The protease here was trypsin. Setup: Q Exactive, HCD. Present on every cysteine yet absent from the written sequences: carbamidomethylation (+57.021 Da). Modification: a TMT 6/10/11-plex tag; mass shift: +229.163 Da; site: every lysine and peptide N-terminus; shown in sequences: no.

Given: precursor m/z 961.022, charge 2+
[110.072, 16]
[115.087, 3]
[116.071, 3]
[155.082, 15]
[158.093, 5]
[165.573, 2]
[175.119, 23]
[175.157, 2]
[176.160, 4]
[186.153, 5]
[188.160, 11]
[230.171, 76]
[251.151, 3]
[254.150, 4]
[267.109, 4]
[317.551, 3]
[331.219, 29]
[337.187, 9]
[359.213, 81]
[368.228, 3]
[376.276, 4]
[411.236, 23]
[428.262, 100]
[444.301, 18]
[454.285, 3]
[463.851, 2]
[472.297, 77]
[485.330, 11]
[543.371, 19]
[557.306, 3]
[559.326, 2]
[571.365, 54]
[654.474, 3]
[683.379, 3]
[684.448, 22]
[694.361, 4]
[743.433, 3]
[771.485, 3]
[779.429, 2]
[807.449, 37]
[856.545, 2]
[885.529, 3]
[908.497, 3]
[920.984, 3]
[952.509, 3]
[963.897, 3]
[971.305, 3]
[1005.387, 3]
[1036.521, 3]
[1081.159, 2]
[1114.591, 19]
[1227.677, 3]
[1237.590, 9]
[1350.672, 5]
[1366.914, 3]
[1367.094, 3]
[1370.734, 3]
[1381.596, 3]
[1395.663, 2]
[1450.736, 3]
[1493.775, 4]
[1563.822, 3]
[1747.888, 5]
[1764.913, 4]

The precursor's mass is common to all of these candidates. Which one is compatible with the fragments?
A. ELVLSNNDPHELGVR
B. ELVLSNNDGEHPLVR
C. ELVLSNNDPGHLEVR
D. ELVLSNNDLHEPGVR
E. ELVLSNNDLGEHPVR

ELVLSNNDLHEPGVR, listed as D.

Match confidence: 99%
Fragment assignments:
110.072,imm H
155.082,internal PG
158.093,y1-NH3
175.119,y1
230.171,intact tag
251.151,internal LH
254.150,internal PGV
267.109,internal HE
331.219,a1
359.213,b1
411.236,y4-NH3
428.262,y4
444.301,a2
454.285,b2-H2O
472.297,b2
543.371,a3
557.306,y5
571.365,b3
684.448,b4
694.361,y6
771.485,b5
807.449,y7
885.529,b6
952.509,p-NH3++
1036.521,y9
1114.591,b8
1227.677,b9
1237.590,y11
1350.672,y12
1493.775,b11